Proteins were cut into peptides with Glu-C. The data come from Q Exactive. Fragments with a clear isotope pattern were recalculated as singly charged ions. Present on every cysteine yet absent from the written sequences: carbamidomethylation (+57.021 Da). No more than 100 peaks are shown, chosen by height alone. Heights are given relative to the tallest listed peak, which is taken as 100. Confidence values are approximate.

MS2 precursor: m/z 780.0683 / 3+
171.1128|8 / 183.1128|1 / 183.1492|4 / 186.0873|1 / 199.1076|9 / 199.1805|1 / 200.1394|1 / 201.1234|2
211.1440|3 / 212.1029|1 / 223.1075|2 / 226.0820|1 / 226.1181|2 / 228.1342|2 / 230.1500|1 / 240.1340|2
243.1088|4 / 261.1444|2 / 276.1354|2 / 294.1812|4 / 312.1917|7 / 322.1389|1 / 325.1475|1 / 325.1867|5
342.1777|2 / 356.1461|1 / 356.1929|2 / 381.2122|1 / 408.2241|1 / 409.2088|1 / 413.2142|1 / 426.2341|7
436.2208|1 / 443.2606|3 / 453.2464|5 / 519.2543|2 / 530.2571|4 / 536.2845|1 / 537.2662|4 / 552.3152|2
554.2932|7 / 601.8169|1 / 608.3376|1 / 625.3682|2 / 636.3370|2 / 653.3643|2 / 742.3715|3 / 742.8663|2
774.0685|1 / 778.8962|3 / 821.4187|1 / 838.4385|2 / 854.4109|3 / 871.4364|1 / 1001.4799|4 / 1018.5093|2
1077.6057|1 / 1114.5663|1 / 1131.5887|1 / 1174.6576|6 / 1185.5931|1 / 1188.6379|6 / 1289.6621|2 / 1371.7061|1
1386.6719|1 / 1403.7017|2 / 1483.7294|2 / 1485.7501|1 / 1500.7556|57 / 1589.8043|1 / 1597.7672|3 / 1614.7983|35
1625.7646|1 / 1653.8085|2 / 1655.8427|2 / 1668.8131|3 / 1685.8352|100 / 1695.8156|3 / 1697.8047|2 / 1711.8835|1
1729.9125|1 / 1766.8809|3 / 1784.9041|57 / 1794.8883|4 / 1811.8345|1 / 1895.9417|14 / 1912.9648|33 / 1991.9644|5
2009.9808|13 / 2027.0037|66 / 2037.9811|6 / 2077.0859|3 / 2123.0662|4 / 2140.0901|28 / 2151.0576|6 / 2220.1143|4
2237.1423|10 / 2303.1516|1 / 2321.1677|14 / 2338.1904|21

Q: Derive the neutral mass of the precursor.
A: 2337.183 Da, found by subtracting 1.00728 from the m/z and multiplying the difference by 3.

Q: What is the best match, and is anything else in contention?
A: TPLNQVANPNSAIFGGARPREE, probability 99%

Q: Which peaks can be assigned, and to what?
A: 1685.8352 [y16] | 2027.0037 [y19] | 1500.7556 [y14] | 1784.9041 [y17] | 1614.7983 [y15] | 1912.9648 [y18] | 2140.0901 [y20] | 2338.1904 [parent] | 1895.9417 [y18-17] | 2009.9808 [y19-17] | 2237.1423 [y21] | 199.1076 [b2] | 171.1128 [a2] | 426.2341 [b4] | 312.1917 [b3] | 554.2932 [b5] | 453.2464 [internal-PLNQ] | 325.1867 [internal-PLN] | 1001.4799 [y9-17] | 243.1088 [internal-NQ] | 183.1492 [internal-PL-28] | 2123.0662 [y20-17] | 294.1812 [b3-18] | 530.2571 [y4] | 2220.1143 [y21-17] | 537.2662 [b5-17] | 1668.8131 [y16-17] | 854.4109 [y8-17] | 211.1440 [internal-PL] | 1597.7672 [y15-17] | 1766.8809 [y17-18] | 742.3715 [y14-17(2+)] | 552.3152 [internal-PLNQV] | 342.1777 [internal-NQV] | 1018.5093 [y9] | 1403.7017 [y13] | 653.3643 [b6] | 636.3370 [b6-17] | 1289.6621 [y12] | 228.1342 [internal-LN] | 1483.7294 [y14-17] | 625.3682 [a6] | 838.4385 [b8] | 356.1929 [internal-LNQ] | 742.8663 [y14-17(2+) iso1] | 1386.6719 [y13-17] | 1185.5931 [y11-17] | 1114.5663 [y10-17] | 212.1029 [internal-NP] | 821.4187 [b8-17] | 409.2088 [b4-17] | 774.0685 [parent-18(3+)] | 536.2845 [b5-18] | 871.4364 [y8] | 1131.5887 [y10] | 408.2241 [b4-18] | 413.2142 [internal-NQVA] | 186.0873 [internal-AN] | 200.1394 [internal-LN-28] | 601.8169 [y11(2+)] | 436.2208 [y8(2+)]

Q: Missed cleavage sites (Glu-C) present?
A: 1, located after E21.

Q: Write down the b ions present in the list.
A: b2, b3, b4, b5, b6 and b8.

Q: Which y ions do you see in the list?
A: y4, y8, y9, y10, y11, y12, y13, y14, y15, y16, y17, y18, y19, y20 and y21.